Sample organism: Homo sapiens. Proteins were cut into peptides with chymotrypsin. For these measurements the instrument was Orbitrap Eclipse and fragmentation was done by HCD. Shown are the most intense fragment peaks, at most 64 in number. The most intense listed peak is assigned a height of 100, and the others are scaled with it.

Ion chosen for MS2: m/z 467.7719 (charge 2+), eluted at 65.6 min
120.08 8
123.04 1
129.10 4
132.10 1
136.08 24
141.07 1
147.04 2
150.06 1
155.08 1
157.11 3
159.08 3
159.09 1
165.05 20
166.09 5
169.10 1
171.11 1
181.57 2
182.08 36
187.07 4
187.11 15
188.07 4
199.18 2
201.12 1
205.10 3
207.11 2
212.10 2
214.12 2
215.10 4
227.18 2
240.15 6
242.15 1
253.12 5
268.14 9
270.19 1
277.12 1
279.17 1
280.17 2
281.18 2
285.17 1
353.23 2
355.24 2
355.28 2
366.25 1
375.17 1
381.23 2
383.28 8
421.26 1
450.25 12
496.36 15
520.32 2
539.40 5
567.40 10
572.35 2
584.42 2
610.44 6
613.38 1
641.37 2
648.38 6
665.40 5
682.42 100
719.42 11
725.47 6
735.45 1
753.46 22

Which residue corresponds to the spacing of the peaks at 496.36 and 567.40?
Observed difference: 71.04. Matching residue: alanine (A). Residue mass: 71.04.

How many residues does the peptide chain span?
Residue count: 8.

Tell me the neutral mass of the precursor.
Neutral mass: 933.529 Da; formula: (m/z − 1.00728) × 2.

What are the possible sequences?
#1 RLLLADAY (prob. 99%)

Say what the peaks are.
- 682.42: b6
- 182.08: y1
- 136.08: Imm-Y
- 753.46: b7
- 496.36: b4
- 567.40: b5
- 383.28: b3
- 725.47: a7
- 539.40: a5
- 253.12: y2
- 665.40: b6-17
- 187.07: AD internal
- 159.08: AD-28 internal
- 227.18: LL internal
- 199.18: LL-28 internal
- 355.28: a3
- 270.19: b2
- 366.25: b3-17
- 735.45: b7-18